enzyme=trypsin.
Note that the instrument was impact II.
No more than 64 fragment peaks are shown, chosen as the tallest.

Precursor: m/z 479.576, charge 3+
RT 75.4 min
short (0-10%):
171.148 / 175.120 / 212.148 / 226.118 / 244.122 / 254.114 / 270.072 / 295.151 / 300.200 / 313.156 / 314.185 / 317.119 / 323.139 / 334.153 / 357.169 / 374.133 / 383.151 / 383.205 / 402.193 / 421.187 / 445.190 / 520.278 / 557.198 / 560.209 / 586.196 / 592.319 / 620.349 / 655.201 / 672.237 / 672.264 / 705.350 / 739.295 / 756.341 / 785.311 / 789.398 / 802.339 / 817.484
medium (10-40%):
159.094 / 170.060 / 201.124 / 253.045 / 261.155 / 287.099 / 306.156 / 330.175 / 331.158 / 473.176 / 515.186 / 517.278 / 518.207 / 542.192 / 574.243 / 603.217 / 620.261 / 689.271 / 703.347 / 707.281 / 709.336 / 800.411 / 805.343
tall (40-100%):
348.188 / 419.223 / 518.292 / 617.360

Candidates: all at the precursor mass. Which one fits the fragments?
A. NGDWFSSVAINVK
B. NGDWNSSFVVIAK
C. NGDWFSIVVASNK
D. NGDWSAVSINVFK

Choice C (NGDWFSIVVASNK). Matched b and y ions by option: 4 for A, 2 for B, 9 for C and 3 for D.

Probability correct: 99%
Annotation:
y2: 261.155
y3: 348.188
y4: 419.223
y5: 518.292
y6: 617.360
y8: 817.484
b3: 287.099
b4: 473.176
b6: 707.281
y3-H2O: 330.175
y3-NH3: 331.158
y4-NH3: 402.193
b3-NH3: 270.072
b5-NH3: 603.217
b6-H2O: 689.271
b7-H2O: 802.339
int. SI: 201.124
int. WF: 334.153
int. WFS: 421.187
imm. W: 159.094